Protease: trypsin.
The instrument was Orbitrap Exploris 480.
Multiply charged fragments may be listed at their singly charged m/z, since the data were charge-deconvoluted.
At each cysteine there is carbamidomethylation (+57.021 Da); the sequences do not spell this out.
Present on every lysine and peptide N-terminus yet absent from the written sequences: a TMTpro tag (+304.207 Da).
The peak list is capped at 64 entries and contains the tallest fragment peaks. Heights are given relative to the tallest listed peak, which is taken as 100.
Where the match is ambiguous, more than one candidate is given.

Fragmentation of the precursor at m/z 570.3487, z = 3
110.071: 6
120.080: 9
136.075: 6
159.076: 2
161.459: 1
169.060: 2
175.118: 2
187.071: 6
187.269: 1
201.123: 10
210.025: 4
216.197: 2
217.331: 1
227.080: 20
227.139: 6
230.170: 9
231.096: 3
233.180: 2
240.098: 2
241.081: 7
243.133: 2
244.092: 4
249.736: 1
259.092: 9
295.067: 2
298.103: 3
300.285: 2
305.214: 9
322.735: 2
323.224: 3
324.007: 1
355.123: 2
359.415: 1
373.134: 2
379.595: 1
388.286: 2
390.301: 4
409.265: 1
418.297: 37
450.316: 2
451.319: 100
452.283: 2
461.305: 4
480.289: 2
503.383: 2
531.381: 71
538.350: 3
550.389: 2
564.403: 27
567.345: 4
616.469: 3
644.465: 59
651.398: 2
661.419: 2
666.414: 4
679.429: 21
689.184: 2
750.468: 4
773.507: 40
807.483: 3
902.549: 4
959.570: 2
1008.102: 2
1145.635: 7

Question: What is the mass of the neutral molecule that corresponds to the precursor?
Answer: Multiplying (m/z − 1.00728) by 3 gives a neutral mass of 1708.024 Da.

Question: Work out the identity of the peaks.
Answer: 451.319 -> y1, 564.403 -> y2, 679.429 -> y3, 750.468 -> y4, 807.483 -> y5, 418.297 -> b1, 531.381 -> b2, 644.465 -> b3, 773.507 -> b4, 902.549 -> b5, 959.570 -> b6, 1145.635 -> b8, 661.419 -> y3-H2O, 390.301 -> a1, 503.383 -> a2, 616.469 -> a3, 159.076 -> int(EG-CO), 169.060 -> int(EG-H2O), 187.071 -> int(EG), 231.096 -> int(EE-CO), 241.081 -> int(EE-H2O), 243.133 -> int(IE), 244.092 -> int(GAD), 259.092 -> int(EE), 373.134 -> int(EGAD), 305.214 -> whole tag

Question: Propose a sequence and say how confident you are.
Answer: LLIEEGADIK
Assignment confidence: 99%

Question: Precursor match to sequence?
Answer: From the calculated m/z, 570.3495, an error of -1.5 ppm follows.

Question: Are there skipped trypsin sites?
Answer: Zero missed sites.

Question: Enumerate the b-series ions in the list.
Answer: b1, b2, b3, b4, b5, b6 and b8.

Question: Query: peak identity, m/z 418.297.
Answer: Ion b1 is the peak at m/z 418.297: the first residue (L), charge 1+.